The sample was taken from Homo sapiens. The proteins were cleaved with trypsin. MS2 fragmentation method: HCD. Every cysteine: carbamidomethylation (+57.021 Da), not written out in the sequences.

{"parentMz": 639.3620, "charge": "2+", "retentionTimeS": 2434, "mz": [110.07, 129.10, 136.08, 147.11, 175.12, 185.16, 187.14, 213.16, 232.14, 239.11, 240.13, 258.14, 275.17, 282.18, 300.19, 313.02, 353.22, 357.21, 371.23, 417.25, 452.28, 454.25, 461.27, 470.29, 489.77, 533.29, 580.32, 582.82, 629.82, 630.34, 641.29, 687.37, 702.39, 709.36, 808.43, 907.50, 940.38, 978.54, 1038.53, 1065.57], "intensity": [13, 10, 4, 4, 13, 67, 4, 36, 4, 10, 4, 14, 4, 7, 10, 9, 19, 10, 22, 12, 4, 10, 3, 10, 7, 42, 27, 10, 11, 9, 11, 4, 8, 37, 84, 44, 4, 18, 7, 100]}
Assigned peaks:
136.08  imm Y
175.12  y1
185.16  a2
213.16  b2
240.13  int. VSA-H2O
258.14  int. VSA
282.18  b3-H2O
300.19  b3
353.22  b4-H2O
357.21  int. VSAV
371.23  b4
417.25  y4
452.28  b5-H2O
454.25  y8²⁺
470.29  b5
489.77  y9²⁺
533.29  y10²⁺
580.32  y5
582.82  y11²⁺
709.36  y6
808.43  y7
907.50  y8
978.54  y9
1065.57  y10
Top hit: LVSAVVEYGGKR, 99%
Mods: none; Monoisotopic mass: 1276.7139 Da; Mass error: -3.5 ppm; Backbone bonds with an ion: 9 of 11; Taxon: Homo sapiens; Order not shown by the fragments: G9-K11